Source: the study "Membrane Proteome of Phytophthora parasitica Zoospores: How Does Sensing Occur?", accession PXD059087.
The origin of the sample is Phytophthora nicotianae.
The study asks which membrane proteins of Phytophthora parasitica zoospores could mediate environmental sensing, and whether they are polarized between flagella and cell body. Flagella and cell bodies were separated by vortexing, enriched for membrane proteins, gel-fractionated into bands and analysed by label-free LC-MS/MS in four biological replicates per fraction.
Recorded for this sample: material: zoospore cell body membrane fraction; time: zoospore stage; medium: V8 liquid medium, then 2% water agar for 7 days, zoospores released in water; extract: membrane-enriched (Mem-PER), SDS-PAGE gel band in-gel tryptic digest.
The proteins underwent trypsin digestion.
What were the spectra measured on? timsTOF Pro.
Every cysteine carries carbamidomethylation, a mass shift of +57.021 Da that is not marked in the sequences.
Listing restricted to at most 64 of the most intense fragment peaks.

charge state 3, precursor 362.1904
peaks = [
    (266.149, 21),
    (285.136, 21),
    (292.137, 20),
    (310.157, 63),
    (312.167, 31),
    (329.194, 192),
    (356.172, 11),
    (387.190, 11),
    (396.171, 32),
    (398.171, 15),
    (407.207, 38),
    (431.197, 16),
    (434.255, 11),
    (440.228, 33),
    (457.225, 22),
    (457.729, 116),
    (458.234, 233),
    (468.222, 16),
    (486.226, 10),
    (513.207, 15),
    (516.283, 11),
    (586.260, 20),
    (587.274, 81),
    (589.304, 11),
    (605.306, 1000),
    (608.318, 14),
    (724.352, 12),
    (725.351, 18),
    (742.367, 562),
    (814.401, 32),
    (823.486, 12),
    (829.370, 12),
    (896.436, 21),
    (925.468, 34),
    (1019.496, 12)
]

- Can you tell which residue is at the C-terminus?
  It is arginine (R).

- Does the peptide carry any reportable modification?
  None.

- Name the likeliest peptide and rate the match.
  GITAHFEPGR
Posterior probability: 99%
Could also be: n/a

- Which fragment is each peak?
  internal HF at 285.136, y3-NH3+ at 312.167, y3+ at 329.194, internal AHF at 356.172, y7++ at 407.207, internal FEPG at 431.197, y4-H2O+ at 440.228, y8++ at 457.729, y4+ at 458.234, y5+ at 605.306, y6-H2O+ at 724.352, y6+ at 742.367, y8-H2O+ at 896.436

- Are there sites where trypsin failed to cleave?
  Missed cleavages: none.

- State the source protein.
  ATP-binding Cassette (ABC) Superfamily (AM587_10008291, A0A0W8CKR5), residues 790 to 799 (shared; other genes: 18).

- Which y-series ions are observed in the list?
  y3, y4, y5, y6, y7 and y8.

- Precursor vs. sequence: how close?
  The calculated m/z comes out at 362.1893, for an error of +3.0 ppm.